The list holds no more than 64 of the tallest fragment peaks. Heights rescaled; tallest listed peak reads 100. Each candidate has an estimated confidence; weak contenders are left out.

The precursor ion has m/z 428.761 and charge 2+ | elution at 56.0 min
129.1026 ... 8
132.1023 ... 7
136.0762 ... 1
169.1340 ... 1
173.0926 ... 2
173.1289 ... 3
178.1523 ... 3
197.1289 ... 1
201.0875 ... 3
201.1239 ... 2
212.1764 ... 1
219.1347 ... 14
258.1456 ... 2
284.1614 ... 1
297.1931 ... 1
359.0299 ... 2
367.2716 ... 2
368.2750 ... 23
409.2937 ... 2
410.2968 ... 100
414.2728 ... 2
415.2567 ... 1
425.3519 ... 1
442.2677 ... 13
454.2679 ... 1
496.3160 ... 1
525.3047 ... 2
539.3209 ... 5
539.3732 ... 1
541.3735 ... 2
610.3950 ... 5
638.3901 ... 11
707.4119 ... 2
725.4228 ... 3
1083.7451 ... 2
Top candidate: KEALPVSL
Certainty: confident, 98%
Mods: none | Backbone bonds with an ion: 5 of 7 | Source protein: Probable ATP-dependent RNA helicase DDX20 (DDX20, Q9UHI6) | Organism: Homo sapiens | Observed mass: 855.507 Da | Order not shown by the fragments: K1-E2, A3-L4
Identified fragments: 219.1347 y2; 442.2677 b4; 638.3901 b6; 132.1023 y1; 539.3209 b5; 610.3950 a6; 725.4228 b7; 707.4119 b7-H2O; 414.2728 a4; 201.1239 y2-H2O; 258.1456 b2; 415.2567 y4; 284.1614 int. PVS

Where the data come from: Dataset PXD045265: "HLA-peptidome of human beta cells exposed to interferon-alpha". The material is from Homo sapiens. The sample: strain: ECN90 beta-cell line; material: pancreatic beta cells; treatment: interferon-alpha; fraction: even HPLC fractions pool. No enzymatic digestion preceded the measurement of these peptides. Analysis was carried out on Q Exactive HF.